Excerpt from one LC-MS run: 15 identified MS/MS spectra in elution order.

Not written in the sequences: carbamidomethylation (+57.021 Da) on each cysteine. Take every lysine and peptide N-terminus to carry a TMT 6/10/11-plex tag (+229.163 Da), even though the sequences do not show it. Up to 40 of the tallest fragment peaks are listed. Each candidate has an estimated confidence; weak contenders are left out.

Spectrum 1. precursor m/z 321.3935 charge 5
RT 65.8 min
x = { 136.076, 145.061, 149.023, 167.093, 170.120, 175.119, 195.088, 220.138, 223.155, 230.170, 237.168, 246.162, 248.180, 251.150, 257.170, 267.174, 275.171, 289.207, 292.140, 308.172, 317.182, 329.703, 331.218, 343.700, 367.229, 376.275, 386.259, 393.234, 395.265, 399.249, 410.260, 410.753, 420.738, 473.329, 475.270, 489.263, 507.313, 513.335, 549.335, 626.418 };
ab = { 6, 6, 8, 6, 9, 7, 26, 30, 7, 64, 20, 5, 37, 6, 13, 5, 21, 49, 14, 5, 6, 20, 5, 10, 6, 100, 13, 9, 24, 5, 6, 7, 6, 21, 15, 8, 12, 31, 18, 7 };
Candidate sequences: {"YRHPGHIHK": "firm"}
Modifications: only the fixed ones | Protein: Malonyl-CoA-acyl carrier protein transacylase, mitochondrial (MCAT, Q8IVS2) | Observed mass: 1601.931 Da
Identified fragments: 136.076 immonium Y | 230.170 tag ion | 257.170 y2^2 | 275.171 b2^2 | 292.140 int HPG | 308.172 int GHI | 343.700 b3^2 | 376.275 y1 | 393.234 b1 | 410.753 y5^2 | 420.738 b5^2 | 489.263 b6^2 | 513.335 y2 | 549.335 b2 | 626.418 y3

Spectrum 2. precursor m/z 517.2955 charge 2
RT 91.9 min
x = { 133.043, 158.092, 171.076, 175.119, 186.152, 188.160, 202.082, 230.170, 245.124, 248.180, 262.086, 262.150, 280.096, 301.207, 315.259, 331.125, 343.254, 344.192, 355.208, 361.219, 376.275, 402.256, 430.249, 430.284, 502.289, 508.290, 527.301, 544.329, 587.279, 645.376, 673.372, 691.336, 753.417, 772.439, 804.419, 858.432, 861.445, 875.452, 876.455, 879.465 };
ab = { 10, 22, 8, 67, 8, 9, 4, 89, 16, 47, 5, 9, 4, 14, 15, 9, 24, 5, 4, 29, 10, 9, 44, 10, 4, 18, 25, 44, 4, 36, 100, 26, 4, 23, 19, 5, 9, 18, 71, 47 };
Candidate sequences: {"LSNEVSR": "firm"}
Modifications: only the fixed ones | Protein: Thyroid receptor-interacting protein 11 (TRIP11, Q15643) | Observed mass: 1032.576 Da
Identified fragments: 158.092 y1-NH3 | 175.119 y1 | 202.082 int SN | 230.170 tag ion | 245.124 y2-NH3 | 262.150 y2 | 315.259 a1 | 331.125 int SNE | 343.254 b1 | 344.192 y3-NH3 | 361.219 y3 | 430.284 b2 | 508.290 p-H2O^2 | 527.301 b3-NH3 | 544.329 b3 | 587.279 y5-NH3 | 645.376 a4 | 673.372 b4 | 691.336 y6 | 772.439 b5

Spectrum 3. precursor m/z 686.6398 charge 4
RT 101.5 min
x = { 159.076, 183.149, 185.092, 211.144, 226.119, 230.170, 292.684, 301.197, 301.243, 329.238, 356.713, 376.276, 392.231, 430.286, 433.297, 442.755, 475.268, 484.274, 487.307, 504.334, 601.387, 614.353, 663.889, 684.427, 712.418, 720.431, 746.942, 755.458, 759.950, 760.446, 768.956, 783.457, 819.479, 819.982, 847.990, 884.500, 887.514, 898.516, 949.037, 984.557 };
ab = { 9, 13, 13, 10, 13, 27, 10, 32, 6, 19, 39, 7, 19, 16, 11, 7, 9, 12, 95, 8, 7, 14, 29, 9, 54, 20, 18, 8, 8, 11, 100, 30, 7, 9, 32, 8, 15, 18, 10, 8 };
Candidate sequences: {"VTGPQATTGTPLVTM(ox)RPASQAGK": "good"}
Modifications: oxidation on M15 | Protein: Host cell factor 1 (HCFC1, P51610) | Observed mass: 2742.530 Da
Identified fragments: 230.170 tag ion | 301.243 a1 | 329.238 b1 | 376.276 y1 | 430.286 b2 | 433.297 y2 | 487.307 b3 | 504.334 y3 | 684.427 a5 | 712.418 b5 | 755.458 a6 | 783.457 b6 | 884.500 b7 | 887.514 y7

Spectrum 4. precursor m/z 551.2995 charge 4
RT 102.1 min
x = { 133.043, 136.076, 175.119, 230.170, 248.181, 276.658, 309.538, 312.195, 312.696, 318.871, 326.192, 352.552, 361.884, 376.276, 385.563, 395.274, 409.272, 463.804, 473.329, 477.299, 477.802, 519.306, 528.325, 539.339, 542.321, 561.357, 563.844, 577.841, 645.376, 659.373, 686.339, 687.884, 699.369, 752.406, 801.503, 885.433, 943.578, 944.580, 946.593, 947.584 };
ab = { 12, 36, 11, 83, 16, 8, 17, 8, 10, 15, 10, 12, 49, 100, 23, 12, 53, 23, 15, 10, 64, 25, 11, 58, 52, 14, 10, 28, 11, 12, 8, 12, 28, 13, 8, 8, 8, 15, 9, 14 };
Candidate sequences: {"VMKHEAYGECYK": "firm"}
Modifications: only the fixed ones | Protein: Collagen alpha-2(VI) chain (COL6A2, P12110) | Observed mass: 2201.169 Da
Identified fragments: 133.043 immonium C(cam) | 136.076 immonium Y | 230.170 tag ion | 318.871 b4^3 | 361.884 b5^3 | 376.276 y1 | 385.563 b6^3 | 409.272 b3^2 | 477.802 b4^2 | 539.339 y2 | 542.321 b5^2 | 577.841 b6^2 | 659.373 b7^2 | 687.884 b8^2 | 699.369 y3 | 752.406 b9^2 | 885.433 y5

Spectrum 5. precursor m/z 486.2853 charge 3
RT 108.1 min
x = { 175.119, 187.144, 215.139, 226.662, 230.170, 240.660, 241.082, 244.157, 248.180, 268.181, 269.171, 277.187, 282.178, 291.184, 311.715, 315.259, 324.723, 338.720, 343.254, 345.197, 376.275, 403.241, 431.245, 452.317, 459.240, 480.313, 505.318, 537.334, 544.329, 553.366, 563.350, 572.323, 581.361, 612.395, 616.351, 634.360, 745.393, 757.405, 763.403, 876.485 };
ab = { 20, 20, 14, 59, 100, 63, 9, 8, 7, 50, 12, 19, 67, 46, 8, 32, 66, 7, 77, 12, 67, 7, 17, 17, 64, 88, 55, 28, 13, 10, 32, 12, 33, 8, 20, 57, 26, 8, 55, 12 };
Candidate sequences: {"LHTLEEEK": "firm"}
Modifications: only the fixed ones | Protein: Structural maintenance of chromosomes protein 3 (SMC3, Q9UQE7) | Observed mass: 1455.834 Da
Identified fragments: 187.144 int TL-CO | 215.139 int TL | 230.170 tag ion | 240.660 b2^2 | 244.157 y2-H2O^2 | 282.178 b3-H2O^2 | 291.184 b3^2 | 315.259 a1 | 338.720 b4-H2O^2 | 343.254 b1 | 376.275 y1 | 403.241 b5-H2O^2 | 452.317 a2 | 480.313 b2 | 505.318 y2 | 553.366 a3 | 563.350 b3-H2O | 581.361 b3 | 616.351 y3-H2O | 634.360 y3 | 745.393 y4-H2O | 763.403 y4 | 876.485 y5

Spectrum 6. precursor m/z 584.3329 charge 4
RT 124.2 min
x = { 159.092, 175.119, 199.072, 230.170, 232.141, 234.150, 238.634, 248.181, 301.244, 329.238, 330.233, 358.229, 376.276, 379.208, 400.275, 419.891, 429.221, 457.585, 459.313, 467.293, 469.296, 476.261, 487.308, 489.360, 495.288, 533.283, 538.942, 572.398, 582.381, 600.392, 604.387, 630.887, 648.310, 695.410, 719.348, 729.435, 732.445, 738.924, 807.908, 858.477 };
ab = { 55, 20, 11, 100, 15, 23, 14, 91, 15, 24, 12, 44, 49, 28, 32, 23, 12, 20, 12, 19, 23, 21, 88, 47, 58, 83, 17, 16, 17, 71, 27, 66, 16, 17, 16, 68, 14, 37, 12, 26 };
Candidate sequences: {"VASLEESEGNKQDLK": "firm"}
Modifications: only the fixed ones | Protein: Cytoskeleton-associated protein 4 (CKAP4, Q07065) | Observed mass: 2333.302 Da
Identified fragments: 230.170 tag ion | 301.244 a1 | 329.238 b1 | 376.276 y1 | 400.275 b2 | 459.313 a3 | 469.296 b3-H2O | 487.308 b3 | 489.360 y2 | 572.398 a4 | 582.381 b4-H2O | 600.392 b4 | 604.387 y3 | 630.887 y7^2 | 695.410 y8^2 | 729.435 b5 | 732.445 y4 | 738.924 y9^2 | 858.477 b6

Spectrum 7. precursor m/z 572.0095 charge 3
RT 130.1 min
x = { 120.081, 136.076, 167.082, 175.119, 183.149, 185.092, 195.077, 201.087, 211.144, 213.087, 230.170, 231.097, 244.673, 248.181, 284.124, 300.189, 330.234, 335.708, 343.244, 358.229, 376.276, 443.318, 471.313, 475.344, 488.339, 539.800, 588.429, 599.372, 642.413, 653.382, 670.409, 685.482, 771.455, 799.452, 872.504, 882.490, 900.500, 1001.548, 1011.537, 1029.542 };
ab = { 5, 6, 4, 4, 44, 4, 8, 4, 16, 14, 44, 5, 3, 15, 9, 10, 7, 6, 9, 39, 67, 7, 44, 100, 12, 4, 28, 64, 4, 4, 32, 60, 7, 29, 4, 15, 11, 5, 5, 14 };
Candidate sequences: {"QLQAETEPIVK": "firm"}
Modifications: only the fixed ones | Protein: Eukaryotic translation initiation factor 3 subunit E (EIF3E, P60228) | Observed mass: 1713.007 Da
Identified fragments: 183.149 int PI-CO | 201.087 int AE | 211.144 int PI | 213.087 int ET-H2O | 230.170 tag ion | 231.097 int ET | 330.234 a1 | 343.244 y4^2 | 358.229 b1 | 376.276 y1 | 443.318 a2 | 471.313 b2 | 475.344 y2 | 588.429 y3 | 599.372 b3 | 642.413 a4 | 653.382 b4-NH3 | 670.409 b4 | 685.482 y4 | 771.455 a5 | 799.452 b5 | 872.504 a6 | 882.490 b6-H2O | 900.500 b6 | 1001.548 a7 | 1011.537 b7-H2O | 1029.542 b7

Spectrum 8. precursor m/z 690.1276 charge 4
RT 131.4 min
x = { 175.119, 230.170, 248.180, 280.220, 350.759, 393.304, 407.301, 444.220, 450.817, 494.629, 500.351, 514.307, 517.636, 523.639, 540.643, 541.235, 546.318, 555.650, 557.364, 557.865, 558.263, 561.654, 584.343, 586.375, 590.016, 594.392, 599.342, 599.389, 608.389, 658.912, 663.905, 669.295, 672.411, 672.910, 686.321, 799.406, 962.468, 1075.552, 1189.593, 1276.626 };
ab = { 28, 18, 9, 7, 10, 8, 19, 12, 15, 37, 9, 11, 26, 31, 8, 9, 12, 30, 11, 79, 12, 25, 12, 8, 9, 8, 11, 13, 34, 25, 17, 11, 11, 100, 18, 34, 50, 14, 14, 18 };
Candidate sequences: {"KLISVDTEHSNIYLQNGPDR": "firm"}
Modifications: only the fixed ones | Protein: Ceruloplasmin (CP, P00450) | Observed mass: 2756.481 Da
Identified fragments: 175.119 y1 | 230.170 tag ion | 350.759 b2^2 | 407.301 b3^2 | 444.220 y4 | 450.817 b4^2 | 494.629 b9^3 | 500.351 b5^2 | 523.639 b10^3 | 541.235 y5-NH3 | 557.865 b6^2 | 558.263 y5 | 561.654 b11^3 | 599.342 b12^3 | 599.389 b7-H2O^2 | 608.389 b7^2 | 663.905 b8-H2O^2 | 669.295 y6-NH3 | 672.910 b8^2 | 686.321 y6 | 799.406 y7 | 962.468 y8 | 1075.552 y9 | 1189.593 y10 | 1276.626 y11

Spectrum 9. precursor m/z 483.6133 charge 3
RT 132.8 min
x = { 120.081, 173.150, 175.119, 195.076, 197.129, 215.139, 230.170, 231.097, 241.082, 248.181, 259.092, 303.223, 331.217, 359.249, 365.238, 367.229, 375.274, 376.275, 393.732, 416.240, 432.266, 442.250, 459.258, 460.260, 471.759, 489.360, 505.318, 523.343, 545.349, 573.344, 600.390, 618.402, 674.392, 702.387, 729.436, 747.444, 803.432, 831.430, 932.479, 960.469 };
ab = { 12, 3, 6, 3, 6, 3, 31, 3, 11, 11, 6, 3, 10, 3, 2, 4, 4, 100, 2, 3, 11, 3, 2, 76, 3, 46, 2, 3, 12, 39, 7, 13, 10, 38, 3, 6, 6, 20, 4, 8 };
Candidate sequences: {"TEIEEELK": "firm"}
Modifications: only the fixed ones | Protein: Bcl-2-like protein 13 (BCL2L13, Q9BXK5) | Observed mass: 1447.818 Da
Identified fragments: 230.170 tag ion | 231.097 int EE-CO | 241.082 int EE-H2O | 259.092 int EE | 303.223 a1 | 331.217 b1 | 359.249 y1-NH3 | 376.275 y1 | 432.266 a2 | 442.250 b2-H2O | 460.260 b2 | 489.360 y2 | 545.349 a3 | 573.344 b3 | 600.390 y3-H2O | 618.402 y3 | 674.392 a4 | 702.387 b4 | 729.436 y4-H2O | 747.444 y4 | 803.432 a5 | 831.430 b5 | 932.479 a6 | 960.469 b6

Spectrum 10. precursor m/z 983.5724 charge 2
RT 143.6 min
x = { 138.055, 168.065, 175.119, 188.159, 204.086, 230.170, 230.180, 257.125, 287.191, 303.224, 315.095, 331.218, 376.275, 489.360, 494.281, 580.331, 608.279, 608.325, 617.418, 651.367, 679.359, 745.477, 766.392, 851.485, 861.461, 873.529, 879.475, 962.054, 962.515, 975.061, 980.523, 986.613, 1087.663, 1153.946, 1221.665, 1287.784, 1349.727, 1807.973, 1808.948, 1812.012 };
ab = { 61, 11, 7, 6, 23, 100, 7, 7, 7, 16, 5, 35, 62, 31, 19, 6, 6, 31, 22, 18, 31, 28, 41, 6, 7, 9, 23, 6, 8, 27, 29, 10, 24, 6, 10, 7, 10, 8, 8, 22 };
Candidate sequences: {"TYNASITLQQQLK": "firm"}
Modifications: only the fixed ones | Protein: DNA topoisomerase 1 (TOP1, P11387) | Observed mass: 1965.130 Da
Identified fragments: 230.170 tag ion | 257.125 int QQ | 303.224 a1 | 331.218 b1 | 376.275 y1 | 489.360 y2 | 494.281 b2 | 580.331 a3 | 608.325 b3 | 617.418 y3 | 651.367 a4 | 679.359 b4 | 745.477 y4 | 766.392 b5 | 851.485 a6 | 861.461 b6-H2O | 873.529 y5 | 879.475 b6 | 962.515 b7-H2O | 975.061 p-NH3^2 | 980.523 b7 | 986.613 y6 | 1087.663 y7 | 1221.665 b9 | 1287.784 y9 | 1349.727 b10

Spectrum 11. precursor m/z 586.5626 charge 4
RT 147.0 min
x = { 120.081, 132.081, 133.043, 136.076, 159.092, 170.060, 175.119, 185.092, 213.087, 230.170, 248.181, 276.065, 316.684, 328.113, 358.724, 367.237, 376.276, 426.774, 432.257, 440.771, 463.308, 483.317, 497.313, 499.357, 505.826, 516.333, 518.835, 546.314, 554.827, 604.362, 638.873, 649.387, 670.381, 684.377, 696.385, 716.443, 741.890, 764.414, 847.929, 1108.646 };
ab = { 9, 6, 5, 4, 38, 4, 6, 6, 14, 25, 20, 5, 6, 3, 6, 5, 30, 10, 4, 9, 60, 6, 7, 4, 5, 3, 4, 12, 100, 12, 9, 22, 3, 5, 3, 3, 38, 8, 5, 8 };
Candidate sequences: {"LRPHFLDVCDPDWSK": "firm"}
Modifications: only the fixed ones | Protein: Phospholipid phosphatase 1 (PLPP1, O14494) | Observed mass: 2342.221 Da
Identified fragments: 120.081 immonium F | 133.043 immonium C(cam) | 159.092 immonium W | 185.092 int DP-CO | 213.087 int DP | 230.170 tag ion | 276.065 int CD | 316.684 y3-NH3^2 | 328.113 int DPD | 358.724 b4-NH3^2 | 367.237 b4^2 | 376.276 y1 | 432.257 b5-NH3^2 | 440.771 b5^2 | 463.308 y2 | 497.313 b6^2 | 499.357 b2 | 546.314 b7-NH3^2 | 554.827 b7^2 | 604.362 b8^2 | 649.387 y3 | 684.377 b9^2 | 716.443 b4-NH3 | 741.890 b10^2 | 764.414 y4 | 847.929 b12^2 | 1108.646 b7

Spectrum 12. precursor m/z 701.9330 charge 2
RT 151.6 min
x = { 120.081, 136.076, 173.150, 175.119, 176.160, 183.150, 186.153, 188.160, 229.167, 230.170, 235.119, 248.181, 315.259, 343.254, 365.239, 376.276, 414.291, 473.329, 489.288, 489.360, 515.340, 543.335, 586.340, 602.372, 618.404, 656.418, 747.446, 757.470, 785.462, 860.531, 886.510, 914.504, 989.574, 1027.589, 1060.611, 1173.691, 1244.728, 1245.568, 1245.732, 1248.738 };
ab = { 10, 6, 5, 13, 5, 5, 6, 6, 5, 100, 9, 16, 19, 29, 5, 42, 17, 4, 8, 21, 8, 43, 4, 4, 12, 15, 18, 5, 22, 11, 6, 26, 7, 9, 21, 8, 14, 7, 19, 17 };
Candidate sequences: {"LAEIEEIK": "firm"}
Modifications: only the fixed ones | Protein: Early endosome antigen 1 (EEA1, Q15075) | Observed mass: 1401.851 Da
Identified fragments: 230.170 tag ion | 315.259 a1 | 343.254 b1 | 376.276 y1 | 414.291 b2 | 489.360 y2 | 515.340 a3 | 543.335 b3 | 618.404 y3 | 656.418 b4 | 747.446 y4 | 757.470 a5 | 785.462 b5 | 860.531 y5 | 886.510 a6 | 914.504 b6 | 989.574 y6 | 1027.589 b7 | 1060.611 y7

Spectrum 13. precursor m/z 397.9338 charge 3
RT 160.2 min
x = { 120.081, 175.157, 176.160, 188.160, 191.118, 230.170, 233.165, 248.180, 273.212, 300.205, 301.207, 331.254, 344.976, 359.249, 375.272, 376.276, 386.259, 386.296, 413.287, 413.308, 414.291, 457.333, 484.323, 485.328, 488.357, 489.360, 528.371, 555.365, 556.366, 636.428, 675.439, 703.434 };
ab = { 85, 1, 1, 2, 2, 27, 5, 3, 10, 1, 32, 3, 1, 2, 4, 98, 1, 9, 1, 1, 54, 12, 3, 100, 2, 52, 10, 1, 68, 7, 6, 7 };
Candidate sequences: {"ALAAFLK": "firm"}
Modifications: only the fixed ones | Protein: Small ribosomal subunit protein eS19 (RPS19, P39019) | Observed mass: 1190.780 Da
Identified fragments: 120.081 immonium F | 230.170 tag ion | 273.212 a1 | 301.207 b1 | 359.249 y1-NH3 | 376.276 y1 | 386.296 a2 | 414.291 b2 | 457.333 a3 | 485.328 b3 | 489.360 y2 | 528.371 a4 | 556.366 b4 | 636.428 y3 | 675.439 a5 | 703.434 b5

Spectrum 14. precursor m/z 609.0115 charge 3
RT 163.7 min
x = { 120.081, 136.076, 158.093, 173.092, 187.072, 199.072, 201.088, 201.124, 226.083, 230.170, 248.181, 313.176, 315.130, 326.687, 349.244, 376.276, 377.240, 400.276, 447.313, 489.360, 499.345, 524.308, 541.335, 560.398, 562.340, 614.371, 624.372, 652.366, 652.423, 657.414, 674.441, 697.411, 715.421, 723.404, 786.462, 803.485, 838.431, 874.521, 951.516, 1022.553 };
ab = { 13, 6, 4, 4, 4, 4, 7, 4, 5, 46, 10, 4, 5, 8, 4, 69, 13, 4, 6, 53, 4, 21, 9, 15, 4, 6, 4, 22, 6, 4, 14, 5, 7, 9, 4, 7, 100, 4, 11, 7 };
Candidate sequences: {"FFQADIAENALK": "firm"}
Modifications: only the fixed ones | Protein: Arginine-hydroxylase NDUFAF5, mitochondrial (NDUFAF5, Q5TEU4) | Observed mass: 1824.013 Da
Identified fragments: 120.081 immonium F | 173.092 int AE-CO | 187.072 int AD | 201.088 int AE | 230.170 tag ion | 315.130 int QAD | 349.244 a1 | 376.276 y1 | 377.240 b1 | 489.360 y2 | 524.308 b2 | 560.398 y3 | 624.372 a3 | 652.366 b3 | 657.414 y4-NH3 | 674.441 y4 | 723.404 b4 | 786.462 y5-NH3 | 803.485 y5 | 838.431 b5 | 874.521 y6 | 951.516 b6 | 1022.553 b7

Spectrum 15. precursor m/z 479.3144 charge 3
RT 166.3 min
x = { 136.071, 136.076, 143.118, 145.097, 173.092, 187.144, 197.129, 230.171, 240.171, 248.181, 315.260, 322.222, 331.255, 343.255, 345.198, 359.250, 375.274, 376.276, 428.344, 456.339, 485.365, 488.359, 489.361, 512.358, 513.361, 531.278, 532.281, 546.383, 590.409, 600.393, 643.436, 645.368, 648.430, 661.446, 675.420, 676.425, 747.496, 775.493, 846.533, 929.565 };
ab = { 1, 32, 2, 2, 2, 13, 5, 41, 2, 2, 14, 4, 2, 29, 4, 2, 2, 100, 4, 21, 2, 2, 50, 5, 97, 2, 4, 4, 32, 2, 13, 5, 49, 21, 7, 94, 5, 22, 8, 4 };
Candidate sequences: {"LLGYVATLK": "firm"}
Modifications: only the fixed ones | Protein: Cold shock domain-containing protein E1 (CSDE1, O75534) | Observed mass: 1434.921 Da
Identified fragments: 136.076 immonium Y | 145.097 int AT-CO | 173.092 int AT | 230.171 tag ion | 315.260 a1 | 322.222 y4-H2O^2 | 343.255 b1 | 359.250 y1-NH3 | 376.276 y1 | 428.344 a2 | 456.339 b2 | 485.365 a3 | 489.361 y2 | 513.361 b3 | 590.409 y3 | 643.436 y4-H2O | 648.430 a4 | 661.446 y4 | 676.425 b4 | 747.496 a5 | 775.493 b5 | 846.533 b6 | 929.565 b7-H2O

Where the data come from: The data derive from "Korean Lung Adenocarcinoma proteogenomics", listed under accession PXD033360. Taxon: Homo sapiens. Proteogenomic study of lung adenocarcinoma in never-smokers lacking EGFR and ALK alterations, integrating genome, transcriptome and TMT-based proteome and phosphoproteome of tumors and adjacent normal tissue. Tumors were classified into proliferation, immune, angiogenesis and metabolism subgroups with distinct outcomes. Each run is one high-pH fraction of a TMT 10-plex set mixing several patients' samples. Recorded for this sample: material: lung tissue; clinical group: never-smoker lung adenocarcinoma without EGFR or ALK alteration; extract: tryptic peptides, high-pH reversed-phase fraction, global proteome; fraction: 10. The enzyme used for digestion was trypsin. Acquisition: HCD on Q Exactive.